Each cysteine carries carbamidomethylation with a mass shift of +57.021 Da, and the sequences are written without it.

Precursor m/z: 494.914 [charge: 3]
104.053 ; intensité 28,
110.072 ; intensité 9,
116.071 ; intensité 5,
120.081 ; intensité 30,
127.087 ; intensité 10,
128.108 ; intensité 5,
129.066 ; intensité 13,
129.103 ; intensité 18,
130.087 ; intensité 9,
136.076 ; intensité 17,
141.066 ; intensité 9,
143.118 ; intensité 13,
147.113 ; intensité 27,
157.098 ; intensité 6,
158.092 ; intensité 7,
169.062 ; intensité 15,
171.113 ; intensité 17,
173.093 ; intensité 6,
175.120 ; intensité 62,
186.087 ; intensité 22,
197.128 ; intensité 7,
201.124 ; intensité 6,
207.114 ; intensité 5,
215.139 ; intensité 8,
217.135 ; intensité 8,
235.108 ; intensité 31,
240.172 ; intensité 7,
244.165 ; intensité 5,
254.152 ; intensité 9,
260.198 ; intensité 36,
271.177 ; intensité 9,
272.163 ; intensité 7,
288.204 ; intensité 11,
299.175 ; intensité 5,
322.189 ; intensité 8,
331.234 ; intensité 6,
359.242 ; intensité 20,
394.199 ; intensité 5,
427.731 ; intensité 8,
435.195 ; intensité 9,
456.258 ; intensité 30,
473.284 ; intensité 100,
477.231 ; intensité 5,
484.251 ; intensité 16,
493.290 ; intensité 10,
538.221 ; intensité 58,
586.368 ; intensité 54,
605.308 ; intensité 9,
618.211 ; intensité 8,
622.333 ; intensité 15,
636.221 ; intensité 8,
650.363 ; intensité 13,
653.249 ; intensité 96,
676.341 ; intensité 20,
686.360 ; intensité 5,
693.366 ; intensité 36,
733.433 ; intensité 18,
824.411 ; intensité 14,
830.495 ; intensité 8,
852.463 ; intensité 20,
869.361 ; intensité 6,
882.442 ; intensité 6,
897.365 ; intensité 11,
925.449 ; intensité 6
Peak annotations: 175.120: y1, 288.204: y2, 359.242: y3, 473.284: y4, 586.368: y5, 733.433: y6, 830.495: y7, 186.087: b2, 653.249: b6, 897.365: b8, 271.177: y2-NH3, 456.258: y4-NH3, 169.062: b2-NH3, 636.221: b6-NH3, 158.092: a2, 201.124: SL internal, 120.081: F immonium
Ranked matches:
  GQSLQDPFLNALR + an aluminium ion in place of three protons (+23.958 Da) (site open) (confidence 90%)
Taxon: Enterobacter cloacae

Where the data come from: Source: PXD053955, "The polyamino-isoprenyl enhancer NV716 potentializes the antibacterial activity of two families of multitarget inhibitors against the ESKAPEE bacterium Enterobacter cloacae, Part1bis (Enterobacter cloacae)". Origin (species): Enterobacter cloacae. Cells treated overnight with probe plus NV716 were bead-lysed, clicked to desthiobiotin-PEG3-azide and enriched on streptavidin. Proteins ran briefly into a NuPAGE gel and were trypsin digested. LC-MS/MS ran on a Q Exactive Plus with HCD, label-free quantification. Sample details: strain: ATCC 23355; material: cell lysate; extract: streptavidin enrichment of click-labelled proteins. The digest was prepared with trypsin. Tandem mass spectra were obtained on Q Exactive Plus. Multiply charged fragments may be listed at their singly charged m/z, since the data were charge-deconvoluted.